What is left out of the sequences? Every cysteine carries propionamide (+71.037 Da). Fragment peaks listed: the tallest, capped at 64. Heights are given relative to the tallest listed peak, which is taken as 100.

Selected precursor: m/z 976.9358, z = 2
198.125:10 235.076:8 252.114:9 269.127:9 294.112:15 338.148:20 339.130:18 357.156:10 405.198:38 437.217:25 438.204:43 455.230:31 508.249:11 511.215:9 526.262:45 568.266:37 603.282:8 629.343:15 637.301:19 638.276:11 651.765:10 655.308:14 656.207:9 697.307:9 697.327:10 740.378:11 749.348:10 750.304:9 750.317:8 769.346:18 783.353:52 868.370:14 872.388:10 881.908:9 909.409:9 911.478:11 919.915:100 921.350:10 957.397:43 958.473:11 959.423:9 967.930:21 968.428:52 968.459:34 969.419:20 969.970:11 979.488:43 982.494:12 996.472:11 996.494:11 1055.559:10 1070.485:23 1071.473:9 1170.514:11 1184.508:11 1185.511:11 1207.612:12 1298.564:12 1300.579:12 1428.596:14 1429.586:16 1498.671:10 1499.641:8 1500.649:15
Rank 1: NPGSVAENNLCSQYEEK
Est. probability: 99%
Next best: none found
Modifications: only the fixed ones | Error: -0.6 ppm | Explained intensity: 60% | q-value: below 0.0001 | From protein: Interferon-induced GTP-binding protein Mx1 (MX1, P20591) | Taxon: Homo sapiens | Observed mass: 1951.857 Da
Ions assigned:
405.198  y3+
568.266  y4+
783.353  y6+
957.397  y7+
1070.485  y8+
1184.508  y9+
1298.564  y10+
1498.671  y12+
919.915  y16++
269.127  b3+
455.230  b5+
526.262  b6+
655.308  b7+
769.346  b8+
996.472  b10+
1170.514  b11+
338.148  b4-H2O+
339.130  b4-NH3+
437.217  b5-H2O+
438.204  b5-NH3+
508.249  b6-H2O+
637.301  b7-H2O+
638.276  b7-NH3+
967.930  parent-H2O++
968.428  parent-NH3++
1185.511  y9+ M+1

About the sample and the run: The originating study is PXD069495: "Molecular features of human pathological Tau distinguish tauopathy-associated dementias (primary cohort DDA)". The sample analysed here came from Homo sapiens. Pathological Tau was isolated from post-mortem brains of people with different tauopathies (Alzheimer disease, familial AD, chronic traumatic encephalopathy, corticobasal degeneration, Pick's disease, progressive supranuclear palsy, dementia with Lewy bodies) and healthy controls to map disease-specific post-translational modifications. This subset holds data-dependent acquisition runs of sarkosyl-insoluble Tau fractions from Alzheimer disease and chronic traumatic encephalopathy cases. Sample details: material: cerebral cortex; clinical group: Alzheimer disease; extract: sarkosyl-insoluble fraction. Digestion enzyme: trypsin. Instrument used: timsTOF Pro.